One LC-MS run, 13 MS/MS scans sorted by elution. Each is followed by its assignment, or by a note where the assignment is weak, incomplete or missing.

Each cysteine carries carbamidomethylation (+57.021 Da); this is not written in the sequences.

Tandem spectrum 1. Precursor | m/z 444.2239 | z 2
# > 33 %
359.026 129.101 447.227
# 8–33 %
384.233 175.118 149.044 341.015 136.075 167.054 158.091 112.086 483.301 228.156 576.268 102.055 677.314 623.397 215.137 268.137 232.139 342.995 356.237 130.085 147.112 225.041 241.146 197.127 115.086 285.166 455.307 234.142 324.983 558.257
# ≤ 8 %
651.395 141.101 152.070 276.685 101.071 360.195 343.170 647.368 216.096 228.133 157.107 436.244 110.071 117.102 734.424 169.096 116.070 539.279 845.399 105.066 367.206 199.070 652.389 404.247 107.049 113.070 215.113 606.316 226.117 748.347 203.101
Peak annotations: no ion series assigned
Peptide call: not identified

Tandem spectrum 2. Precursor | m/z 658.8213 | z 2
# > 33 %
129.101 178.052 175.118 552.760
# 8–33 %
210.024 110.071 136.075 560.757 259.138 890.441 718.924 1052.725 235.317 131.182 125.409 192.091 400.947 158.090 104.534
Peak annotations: no ion series assigned
Peptide call: unknown

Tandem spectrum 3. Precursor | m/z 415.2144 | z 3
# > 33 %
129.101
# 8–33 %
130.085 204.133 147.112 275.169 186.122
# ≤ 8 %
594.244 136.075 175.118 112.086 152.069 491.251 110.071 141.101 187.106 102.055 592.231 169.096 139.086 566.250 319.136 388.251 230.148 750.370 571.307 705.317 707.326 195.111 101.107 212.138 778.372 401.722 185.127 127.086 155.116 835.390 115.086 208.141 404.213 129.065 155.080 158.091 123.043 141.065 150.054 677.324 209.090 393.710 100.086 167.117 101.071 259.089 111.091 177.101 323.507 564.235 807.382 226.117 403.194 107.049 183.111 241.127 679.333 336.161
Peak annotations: no ion series assigned
Peptide call: no peptide assigned

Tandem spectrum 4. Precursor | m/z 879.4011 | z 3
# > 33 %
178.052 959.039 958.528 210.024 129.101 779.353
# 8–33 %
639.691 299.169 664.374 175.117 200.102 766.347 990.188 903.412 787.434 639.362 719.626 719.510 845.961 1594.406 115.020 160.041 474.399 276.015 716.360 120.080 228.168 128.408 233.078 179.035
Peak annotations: no ion series assigned
Peptide call: unknown

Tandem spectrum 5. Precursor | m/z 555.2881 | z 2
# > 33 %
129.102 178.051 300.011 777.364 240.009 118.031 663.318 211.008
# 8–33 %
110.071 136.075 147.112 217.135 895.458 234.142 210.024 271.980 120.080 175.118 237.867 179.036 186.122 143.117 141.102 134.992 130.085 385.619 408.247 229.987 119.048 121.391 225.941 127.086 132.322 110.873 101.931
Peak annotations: 147.112 y_1+, 234.142 y_2+, 663.318 b_5+, 777.364 b_6+, 129.102 y_1-H2O+, 130.085 y_1-NH3+, 217.135 a_2+, 120.080 immonium F
Peptide call: MIRFDNVSK, 80%

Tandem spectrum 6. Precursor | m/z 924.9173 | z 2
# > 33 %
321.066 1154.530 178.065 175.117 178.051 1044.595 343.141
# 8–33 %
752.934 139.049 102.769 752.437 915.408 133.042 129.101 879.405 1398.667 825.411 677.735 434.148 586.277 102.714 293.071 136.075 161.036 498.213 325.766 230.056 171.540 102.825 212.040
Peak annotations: no ion series assigned
Peptide call: unknown

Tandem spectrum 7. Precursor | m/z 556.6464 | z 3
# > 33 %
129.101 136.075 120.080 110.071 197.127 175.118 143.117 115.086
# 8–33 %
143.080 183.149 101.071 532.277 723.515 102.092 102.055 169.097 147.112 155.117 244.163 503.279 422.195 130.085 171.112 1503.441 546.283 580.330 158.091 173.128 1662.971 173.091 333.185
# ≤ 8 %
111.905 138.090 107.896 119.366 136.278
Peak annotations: no ion series assigned
Peptide call: not identified

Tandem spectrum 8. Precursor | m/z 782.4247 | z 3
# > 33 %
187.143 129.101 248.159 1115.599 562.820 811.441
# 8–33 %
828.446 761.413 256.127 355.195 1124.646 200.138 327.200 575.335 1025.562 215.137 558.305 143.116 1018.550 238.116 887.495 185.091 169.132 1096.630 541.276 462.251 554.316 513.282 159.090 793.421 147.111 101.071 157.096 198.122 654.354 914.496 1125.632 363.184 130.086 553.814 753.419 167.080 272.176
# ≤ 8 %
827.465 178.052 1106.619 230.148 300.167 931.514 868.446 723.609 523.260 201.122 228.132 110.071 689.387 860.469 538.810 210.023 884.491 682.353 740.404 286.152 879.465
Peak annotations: 147.111 y_1+, 248.159 y_2+, 363.184 y_3+, 462.251 y_4+, 575.335 y_5+, 761.413 y_6+, 931.514 y_8+, 1018.550 y_9+, 1115.599 y_10+, 558.305 y_10++, 215.137 b_2+, 129.101 y_1-H2O+, 130.086 y_1-NH3+, 230.148 y_2-H2O+, 914.496 y_8-NH3+, 355.195 b_7-H2O++, 187.143 a_2+, 228.132 internal LGG, 238.116 internal PSA-H2O, 256.127 internal PSA, 541.276 internal PSAVW, 654.354 internal PSAVWI, 143.116 immonium K(ac), 159.090 immonium W
Peptide call: TLGGIREM(+15.99)SK(+42.01)VPSAVWIVDTK, 90%
Protein's organism: Streptomyces coelicolor

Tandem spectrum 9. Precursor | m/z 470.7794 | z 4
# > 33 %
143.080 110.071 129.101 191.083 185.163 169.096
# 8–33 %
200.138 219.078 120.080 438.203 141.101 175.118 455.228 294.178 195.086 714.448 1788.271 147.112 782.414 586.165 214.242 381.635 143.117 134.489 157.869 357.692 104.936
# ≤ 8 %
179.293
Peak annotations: no ion series assigned
Peptide call: none found

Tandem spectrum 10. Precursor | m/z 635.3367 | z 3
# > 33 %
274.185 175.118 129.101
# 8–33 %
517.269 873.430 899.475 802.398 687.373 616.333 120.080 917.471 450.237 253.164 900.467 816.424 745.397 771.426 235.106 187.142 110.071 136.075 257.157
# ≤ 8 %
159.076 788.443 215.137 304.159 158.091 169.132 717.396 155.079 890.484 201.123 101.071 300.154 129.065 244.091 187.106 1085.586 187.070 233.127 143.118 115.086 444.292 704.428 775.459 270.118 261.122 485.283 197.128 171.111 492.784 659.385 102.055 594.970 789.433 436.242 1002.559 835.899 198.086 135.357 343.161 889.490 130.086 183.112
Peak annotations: 175.118 y_1+, 274.185 y_2+, 517.269 y_5+, 616.333 y_6+, 687.373 y_7+, 802.398 y_8+, 873.430 y_9+, 485.283 b_4+, 745.397 b_6+, 816.424 b_7+, 917.471 b_8+, 158.091 y_1-NH3+, 257.157 y_2-NH3+, 300.154 y_6-NH3++, 253.164 b_2-NH3+, 899.475 b_8-H2O+, 900.467 b_8-NH3+, 450.237 b_8-H2O++, 717.396 a_6+, 129.065 internal GA, 143.118 internal AV-CO, 159.076 internal AD-CO, 171.111 internal AV, 187.070 internal AD, 187.142 internal TL-CO, 197.128 internal TL-H2O, 215.137 internal TL, 233.127 internal PY-CO, 235.106 internal YA, 244.091 internal GAD, 261.122 internal PY, 343.161 internal DAVG, 101.071 immonium Q, 136.075 immonium Y
Peptide call: LRQSPYATLADAVGADVR with an M+1 precursor, 90%

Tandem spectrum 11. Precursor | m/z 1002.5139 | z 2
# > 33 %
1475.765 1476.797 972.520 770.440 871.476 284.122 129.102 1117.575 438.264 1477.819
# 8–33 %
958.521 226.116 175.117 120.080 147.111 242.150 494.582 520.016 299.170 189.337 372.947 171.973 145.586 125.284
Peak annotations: no ion series assigned
Peptide call: unassigned

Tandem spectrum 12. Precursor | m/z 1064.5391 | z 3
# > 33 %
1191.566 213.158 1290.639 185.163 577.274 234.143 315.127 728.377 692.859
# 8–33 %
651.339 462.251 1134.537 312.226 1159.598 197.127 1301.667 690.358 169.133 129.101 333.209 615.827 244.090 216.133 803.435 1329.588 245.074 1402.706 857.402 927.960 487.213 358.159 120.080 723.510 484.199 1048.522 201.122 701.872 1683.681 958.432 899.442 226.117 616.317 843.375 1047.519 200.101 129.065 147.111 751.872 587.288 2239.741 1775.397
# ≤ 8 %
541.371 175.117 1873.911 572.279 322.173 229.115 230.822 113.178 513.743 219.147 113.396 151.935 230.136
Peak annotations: no ion series assigned
Peptide call: no peptide assigned
Several fragments fit a peptide of similar m/z: VLVFATGDRAEAATAAGADIVGSDELIDEVSK (3+, m/z 1064.20): 147.111 y_1+, 213.158 b_2+, 234.143 y_2+, 312.226 b_3+, 803.435 b_8+, 1047.519 y_9+, 1191.566 y_11+, 1290.639 y_12+

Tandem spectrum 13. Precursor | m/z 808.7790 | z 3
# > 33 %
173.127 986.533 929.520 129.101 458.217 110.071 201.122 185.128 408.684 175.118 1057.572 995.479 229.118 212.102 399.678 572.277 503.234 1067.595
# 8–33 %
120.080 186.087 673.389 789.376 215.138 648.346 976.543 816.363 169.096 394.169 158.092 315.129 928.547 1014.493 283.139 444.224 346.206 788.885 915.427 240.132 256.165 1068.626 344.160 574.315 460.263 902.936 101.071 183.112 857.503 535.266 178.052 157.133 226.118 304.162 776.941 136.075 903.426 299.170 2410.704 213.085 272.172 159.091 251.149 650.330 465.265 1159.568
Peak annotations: 175.118 y_1+, 535.266 y_4+, 648.346 y_5+, 929.520 y_8+, 465.265 y_8++, 986.533 y_9+, 1057.572 y_10+, 185.128 b_2+, 256.165 b_3+, 158.092 y_1-NH3+, 157.133 a_2+, 226.118 internal AGP, 315.129 internal AAGD
Peptide call: LAAAGDLVLLSGGGTAAGPALLCSLR, 90%
Protein's organism: Streptomyces coelicolor

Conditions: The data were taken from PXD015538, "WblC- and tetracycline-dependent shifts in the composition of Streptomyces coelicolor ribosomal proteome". The sample derives from Streptomyces coelicolor A3(2). Sample conditions: strain: A3(2); material: 70S ribosome fraction; genotype: wild type; treatment: untreated. The enzyme used for digestion was trypsin. The measurements used Q Exactive as the mass spectrometer and HCD for fragmentation.